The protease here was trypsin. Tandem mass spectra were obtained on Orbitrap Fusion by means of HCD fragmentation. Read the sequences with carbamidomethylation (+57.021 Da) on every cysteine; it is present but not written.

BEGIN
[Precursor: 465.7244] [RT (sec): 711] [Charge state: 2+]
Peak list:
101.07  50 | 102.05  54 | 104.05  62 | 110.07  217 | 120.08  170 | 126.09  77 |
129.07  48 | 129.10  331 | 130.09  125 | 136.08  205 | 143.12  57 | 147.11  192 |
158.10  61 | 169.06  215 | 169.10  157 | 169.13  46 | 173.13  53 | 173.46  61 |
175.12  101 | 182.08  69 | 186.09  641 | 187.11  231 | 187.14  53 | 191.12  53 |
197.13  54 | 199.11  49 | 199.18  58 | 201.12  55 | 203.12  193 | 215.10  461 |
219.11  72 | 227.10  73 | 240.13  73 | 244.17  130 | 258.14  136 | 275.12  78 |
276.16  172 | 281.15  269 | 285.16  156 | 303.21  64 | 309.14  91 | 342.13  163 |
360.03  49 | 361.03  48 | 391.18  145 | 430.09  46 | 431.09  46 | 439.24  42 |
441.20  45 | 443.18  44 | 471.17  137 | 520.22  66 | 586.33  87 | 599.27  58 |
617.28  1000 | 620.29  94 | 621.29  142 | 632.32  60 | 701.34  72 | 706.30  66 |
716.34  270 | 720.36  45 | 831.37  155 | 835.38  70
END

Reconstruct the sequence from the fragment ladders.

Precursor m/z 465.7244 at 2+ works out to 929.434 Da neutral mass.

For the y series, read from the C-terminus and start from water plus a proton (19.018):
y1 147.11: +128.09 = K
y2 276.16: +129.05 = E
y3 391.18: +115.02 = D
y4 520.22: +129.04 = E
y5 617.28: +97.06 = P
y6 716.34: +99.06 = V
y7 831.37: +115.03 = D
Difference between MH+ and the last y ion: 99.07 = V

Peptide matched to the spectrum: VDVPEDEK, computed mass 929.434 Da.

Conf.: 0.99
Annotation:
ion	m/z
imm E	102.05
y1-H2O+	129.10
y1-NH3+	130.09
y1+	147.11
a2+	187.11
b2+	215.10
y2-H2O+	258.14
y2+	276.16
y5++	309.14
internal PED	342.13
y3+	391.18
internal DVPE	441.20
internal PEDE	471.17
y4+	520.22
y5-H2O+	599.27
y5+	617.28
y6+	716.34
y7+	831.37